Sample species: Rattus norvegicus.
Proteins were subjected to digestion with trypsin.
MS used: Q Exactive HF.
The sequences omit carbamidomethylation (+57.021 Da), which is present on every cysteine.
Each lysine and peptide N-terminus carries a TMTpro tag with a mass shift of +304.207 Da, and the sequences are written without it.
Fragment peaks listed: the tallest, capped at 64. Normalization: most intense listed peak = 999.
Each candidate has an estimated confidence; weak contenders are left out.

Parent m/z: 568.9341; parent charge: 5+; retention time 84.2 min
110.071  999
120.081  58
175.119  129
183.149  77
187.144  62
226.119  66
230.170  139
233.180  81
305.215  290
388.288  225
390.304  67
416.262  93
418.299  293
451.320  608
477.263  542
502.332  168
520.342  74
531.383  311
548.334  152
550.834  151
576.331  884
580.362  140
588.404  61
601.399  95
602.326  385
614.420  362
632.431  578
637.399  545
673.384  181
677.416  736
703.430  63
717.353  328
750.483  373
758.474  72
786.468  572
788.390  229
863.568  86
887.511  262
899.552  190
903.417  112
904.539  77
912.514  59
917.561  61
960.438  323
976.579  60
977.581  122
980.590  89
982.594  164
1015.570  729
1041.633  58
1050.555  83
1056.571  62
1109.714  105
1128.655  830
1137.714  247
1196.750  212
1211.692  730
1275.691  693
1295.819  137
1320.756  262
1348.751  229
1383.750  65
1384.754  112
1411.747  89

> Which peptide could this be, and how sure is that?
#1 GDVPILTTEDSIVSKPEK - 99%

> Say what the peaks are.
whole tag = 305.215, y1+ = 451.320, b2+ = 477.263, a3+ = 548.334, b3+ = 576.331, y2+ = 580.362, b4+ = 673.384, y3+ = 677.416, a5+ = 758.474, b5+ = 786.468, b6+ = 899.552, y11-NH3++ = 912.514, b7-H2O+ = 982.594, y4+ = 1109.714, y5+ = 1196.750, y6+ = 1295.819

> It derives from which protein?
Metaxin (Mtx3, A0ABK0LPS2), residues 51 to 68.